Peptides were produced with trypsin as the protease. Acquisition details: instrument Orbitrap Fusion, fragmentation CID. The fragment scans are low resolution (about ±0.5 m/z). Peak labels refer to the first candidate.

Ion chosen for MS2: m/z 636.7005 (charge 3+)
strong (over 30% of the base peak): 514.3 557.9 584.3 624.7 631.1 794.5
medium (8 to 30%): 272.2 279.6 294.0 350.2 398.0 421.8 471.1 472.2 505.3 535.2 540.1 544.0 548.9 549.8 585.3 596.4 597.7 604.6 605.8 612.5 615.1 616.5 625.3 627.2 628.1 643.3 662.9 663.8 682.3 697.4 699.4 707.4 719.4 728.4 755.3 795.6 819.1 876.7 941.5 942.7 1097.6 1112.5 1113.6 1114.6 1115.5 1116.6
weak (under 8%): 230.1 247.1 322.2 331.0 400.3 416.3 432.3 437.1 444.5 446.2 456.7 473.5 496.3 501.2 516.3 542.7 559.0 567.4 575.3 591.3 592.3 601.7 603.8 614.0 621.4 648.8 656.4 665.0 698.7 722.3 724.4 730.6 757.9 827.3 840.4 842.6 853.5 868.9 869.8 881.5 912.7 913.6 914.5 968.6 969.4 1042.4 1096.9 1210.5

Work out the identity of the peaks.
| m/z | ion |
|---|---|
| 272.2 | y2 |
| 400.3 | y3 |
| 584.3 | y5 |
| 697.4 | y6 |
| 794.5 | y7 |
| 398.0 | y7^2 |
| 881.5 | y8 |
| 968.6 | y9 |
| 1112.5 | y11 |
| 294.0 | b3^2 |
| 699.4 | b4 |
| 350.2 | b4^2 |
| 853.5 | b6 |
| 514.3 | b8^2 |
| 1114.6 | b9 |
| 557.9 | b9^2 |
| 662.9 | b11^2 |
| 719.4 | b12^2 |
| 819.1 | b14^2 |
| 505.3 | b8-18^2 |
| 548.9 | b9-18^2 |
| 471.1 | y4 or b7^2 |
| 631.1 | prec-18^3 |
| 585.3 | y5 isotope |
| 795.6 | y7 isotope |
| 1113.6 | y11 isotope |
| 1115.5 | b9 isotope |

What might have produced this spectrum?
(tmt)-RAELPGSSSPLLAQPR, 99%

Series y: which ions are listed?
y2, y3, y5, y6, y7, y8, y9 and y11.

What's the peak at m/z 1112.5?
m/z 1112.5 is assigned as y11, that is, the last 11 residues (GSSSPLLAQPR), charge 1+.